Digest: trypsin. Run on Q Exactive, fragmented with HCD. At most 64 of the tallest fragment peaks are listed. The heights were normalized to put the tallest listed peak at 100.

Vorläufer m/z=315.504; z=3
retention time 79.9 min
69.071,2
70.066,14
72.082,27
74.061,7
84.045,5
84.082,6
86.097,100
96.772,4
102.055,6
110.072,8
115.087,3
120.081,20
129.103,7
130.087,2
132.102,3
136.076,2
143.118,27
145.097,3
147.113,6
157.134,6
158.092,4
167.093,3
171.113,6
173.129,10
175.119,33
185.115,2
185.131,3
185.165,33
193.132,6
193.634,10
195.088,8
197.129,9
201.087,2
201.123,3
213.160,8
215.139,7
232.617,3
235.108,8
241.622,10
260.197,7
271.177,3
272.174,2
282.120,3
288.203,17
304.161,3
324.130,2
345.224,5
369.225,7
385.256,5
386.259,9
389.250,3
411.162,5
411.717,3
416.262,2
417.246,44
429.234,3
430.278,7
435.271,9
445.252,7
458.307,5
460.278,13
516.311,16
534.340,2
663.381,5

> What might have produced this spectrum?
{"SGHEVFLR": "99%"}

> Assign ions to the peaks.
imm(V): 72.082
imm(E-18): 84.045
imm(L/I): 86.097
imm(E): 102.055
imm(H): 110.072
imm(F): 120.081
y1-17: 158.092
y1: 175.119
y2-17: 271.177
b3: 282.120
y2: 288.203
internal GHE: 324.130
b4: 411.162
y7^2: 429.234
y3: 435.271
y4: 534.340
y5: 663.381